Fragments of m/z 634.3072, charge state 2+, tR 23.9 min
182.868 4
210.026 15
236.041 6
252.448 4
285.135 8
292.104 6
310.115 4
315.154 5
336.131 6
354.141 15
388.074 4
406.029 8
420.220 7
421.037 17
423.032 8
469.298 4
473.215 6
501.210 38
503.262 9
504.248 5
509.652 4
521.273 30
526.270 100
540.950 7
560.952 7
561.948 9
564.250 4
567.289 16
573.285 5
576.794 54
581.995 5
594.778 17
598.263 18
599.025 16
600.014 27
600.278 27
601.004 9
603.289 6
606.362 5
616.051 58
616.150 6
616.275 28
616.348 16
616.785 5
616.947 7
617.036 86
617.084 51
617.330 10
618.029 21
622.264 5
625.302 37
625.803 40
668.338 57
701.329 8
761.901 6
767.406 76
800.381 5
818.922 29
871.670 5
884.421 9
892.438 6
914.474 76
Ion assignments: {"y9++": 526.270, "y7": 767.406, "y8": 914.474, "y6": 668.338, "y10++": 576.794, "precursor-H2O++ iso1": 625.803, "b4": 501.210, "precursor-H2O++": 625.302, "b5": 600.278, "y5": 567.289, "b3": 354.141, "b6": 701.329, "internal HF": 285.135, "y4": 420.220, "a4": 473.215, "b3-H2O": 336.131}
Peptide call: DTHFVTFTGSR
Certainty: very strong
Molecular formula: C56H82N16O18
Monoisotopic mass: 1266.5993 Da
Backbone bonds with an ion: 7 of 10
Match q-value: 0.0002
Protein's organism: Staphylococcus aureus
Observed mass: 1266.600 Da

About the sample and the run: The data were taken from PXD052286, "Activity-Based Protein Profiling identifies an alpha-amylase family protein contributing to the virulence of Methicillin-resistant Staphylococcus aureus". Sample from Staphylococcus aureus. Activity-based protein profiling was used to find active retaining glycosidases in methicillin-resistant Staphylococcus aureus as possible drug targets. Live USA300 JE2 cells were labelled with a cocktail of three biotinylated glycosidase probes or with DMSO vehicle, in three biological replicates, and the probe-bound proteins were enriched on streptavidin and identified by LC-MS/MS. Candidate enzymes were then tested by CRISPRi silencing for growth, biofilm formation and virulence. Conditions of this sample: strain: USA300 JE2; material: cells; medium: tryptic soy agar with 100 mM MgCl2; time: 24 h growth; extract: streptavidin enrichment of probe-labelled proteins. Enzyme: trypsin. Instrument = LTQ Orbitrap; fragmentation = CID.